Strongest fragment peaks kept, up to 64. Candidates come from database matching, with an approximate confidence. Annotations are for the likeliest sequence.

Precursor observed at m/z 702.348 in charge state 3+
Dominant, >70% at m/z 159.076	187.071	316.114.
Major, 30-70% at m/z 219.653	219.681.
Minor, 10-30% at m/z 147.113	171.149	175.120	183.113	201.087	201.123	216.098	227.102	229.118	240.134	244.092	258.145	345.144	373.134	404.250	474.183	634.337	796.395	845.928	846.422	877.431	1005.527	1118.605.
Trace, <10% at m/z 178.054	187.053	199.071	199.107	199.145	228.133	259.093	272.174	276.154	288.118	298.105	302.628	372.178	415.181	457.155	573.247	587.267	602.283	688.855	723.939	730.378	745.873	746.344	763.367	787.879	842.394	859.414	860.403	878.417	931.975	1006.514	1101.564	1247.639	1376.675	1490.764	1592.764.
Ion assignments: 147.11 -> y1 +K; 276.15 -> y2 +E; 404.25 -> y3 +K; 634.34 -> y5 +TE; 877.43 -> y7 +NE; 1005.53 -> y8 +K; 1118.61 -> y9 +I; 1247.64 -> y10 +E; 1376.68 -> y11 +E; 688.86 -> y11++; 745.87 -> y12++ +N; 796.40 -> y13++ +T; 845.93 -> y14++ +V; 187.07 -> b2 +DA; 316.11 -> b3 +E; 415.18 -> b4 +V; 258.15 -> y2-H2O; 746.34 -> y6-NH3; 859.41 -> y7-H2O; 860.40 -> y7-NH3; 1101.56 -> y9-NH3; 787.88 -> y13-NH3++; 298.11 -> b3-H2O; 842.39 -> b15-H2O++; 159.08 -> a2; 288.12 -> a3; 171.15 -> internal-VV-CO; 183.11 -> internal-VT-H2O; 199.15 -> internal-VV; 201.09 -> internal-AE; 201.12 -> internal-VT; 216.10 -> internal-TN; 229.12 -> internal-EV; 244.09 -> internal-NE; 259.09 -> internal-EE; 372.18 -> internal-EEI; 373.13 -> internal-NEE; 474.18 -> internal-TNEE
First choice: DAEVVTNEEIKNETEKEK
Reliability: 0.99
PTMs: none; Molecular formula: C87H145N23O37; Theoretical neutral mass: 2104.0172 Da; Share of listed intensity explained: 71%; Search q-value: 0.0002; Source protein: Heat shock protein 90, putative (PF3D7_1443900, Q8IL32)

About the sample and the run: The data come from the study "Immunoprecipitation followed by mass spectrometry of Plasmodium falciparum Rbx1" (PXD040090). This sample is of Plasmodium falciparum 3D7 origin. Experimental condition: genotype: episomal PfRbx1-myc expression; treatment: Myc-Trap immunoprecipitation; extract: anti-Myc immunoprecipitate eluate. Protein digestion was performed with trypsin. The spectra come from Q Exactive HF, and fragmentation was by HCD.